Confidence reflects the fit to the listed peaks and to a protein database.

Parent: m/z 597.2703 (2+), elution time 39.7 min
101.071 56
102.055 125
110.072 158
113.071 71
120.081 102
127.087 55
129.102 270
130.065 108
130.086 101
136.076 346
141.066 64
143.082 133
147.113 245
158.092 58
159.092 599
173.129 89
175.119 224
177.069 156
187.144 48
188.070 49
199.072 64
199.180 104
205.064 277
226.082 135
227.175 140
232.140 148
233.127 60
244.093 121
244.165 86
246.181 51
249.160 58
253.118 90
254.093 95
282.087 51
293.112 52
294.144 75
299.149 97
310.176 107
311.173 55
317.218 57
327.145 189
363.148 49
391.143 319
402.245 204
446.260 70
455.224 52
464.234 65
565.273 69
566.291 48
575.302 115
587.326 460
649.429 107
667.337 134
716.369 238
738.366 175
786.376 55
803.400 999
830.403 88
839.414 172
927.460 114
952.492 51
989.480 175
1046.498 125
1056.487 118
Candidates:
  M(ox)GWSEGQGLGR (0.99)
Mods: oxidation on M1; Explained intensity: 50%; Bond coverage: 8 of 10; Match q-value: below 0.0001; Order taken from the database: G6-Q7, G8-L9
Annotation: y8 803.400 | imm W 159.092 | y6 587.326 | b3 391.143 | b2 205.064 | y7 716.369 | y1 175.119 | y4 402.245 | b3-CH4SO 327.145 | y9 989.480 | a2 177.069 | y2 232.140 | imm E 102.055 | y10 1046.498 | p-CH4SO++ 565.273 | b2-CH4SO 141.066 | y1-NH3 158.092 | imm Q 101.071 | y8-NH3 786.376 | a3 363.148

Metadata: The sample comes from Drosophila melanogaster. The proteins underwent trypsin digestion. Spectra were acquired by HCD fragmentation; the instrument was Q Exactive.